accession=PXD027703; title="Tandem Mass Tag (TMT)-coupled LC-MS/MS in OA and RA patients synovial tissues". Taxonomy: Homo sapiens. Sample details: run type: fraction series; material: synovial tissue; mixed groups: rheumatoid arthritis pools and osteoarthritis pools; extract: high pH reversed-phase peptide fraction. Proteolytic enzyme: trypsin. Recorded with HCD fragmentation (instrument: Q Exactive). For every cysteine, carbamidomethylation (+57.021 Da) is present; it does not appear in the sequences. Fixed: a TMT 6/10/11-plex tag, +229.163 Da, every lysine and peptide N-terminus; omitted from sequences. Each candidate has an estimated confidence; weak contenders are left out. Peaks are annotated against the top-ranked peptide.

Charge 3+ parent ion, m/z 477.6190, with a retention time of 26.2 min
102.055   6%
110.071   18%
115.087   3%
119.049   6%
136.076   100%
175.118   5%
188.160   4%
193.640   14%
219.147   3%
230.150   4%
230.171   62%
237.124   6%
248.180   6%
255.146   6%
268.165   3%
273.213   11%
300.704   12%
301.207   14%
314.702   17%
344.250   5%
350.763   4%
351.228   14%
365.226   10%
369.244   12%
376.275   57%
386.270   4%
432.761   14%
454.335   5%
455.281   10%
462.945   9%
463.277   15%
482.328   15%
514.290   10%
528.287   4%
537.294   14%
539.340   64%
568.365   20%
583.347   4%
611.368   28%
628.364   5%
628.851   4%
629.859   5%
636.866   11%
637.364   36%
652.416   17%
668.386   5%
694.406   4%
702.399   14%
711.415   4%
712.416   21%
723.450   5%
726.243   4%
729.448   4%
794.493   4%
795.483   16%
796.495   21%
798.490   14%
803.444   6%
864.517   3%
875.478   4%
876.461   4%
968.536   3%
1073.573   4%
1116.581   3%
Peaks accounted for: 376.275 (y1 +K), 539.340 (y2 +Y), 702.399 (y3 +Y), 803.444 (y4 +T), 386.270 (b1 +R), 193.640 (b1²⁺), 314.702 (b3²⁺ +LE), 729.448 (b4 +T), 365.226 (b4²⁺), 528.287 (b6²⁺ +YY), 514.290 (y6-H2O²⁺), 482.328 (b2-NH3), 611.368 (b3-NH3), 712.416 (b4-NH3), 875.478 (b5-NH3), 102.055 (imm(E)), 136.076 (imm(Y)), 230.171 (tag ion)
Best candidate: RLETYYK, probability 0.99
Chemical formula: C61[13C]8H109N13[15N]2O17 | Precursor mass error: +1.2 ppm | Intensity explained: 52% | Bonds covered: 5 of 6 | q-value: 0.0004 | Organism: Homo sapiens | Observed mass: 1429.835 Da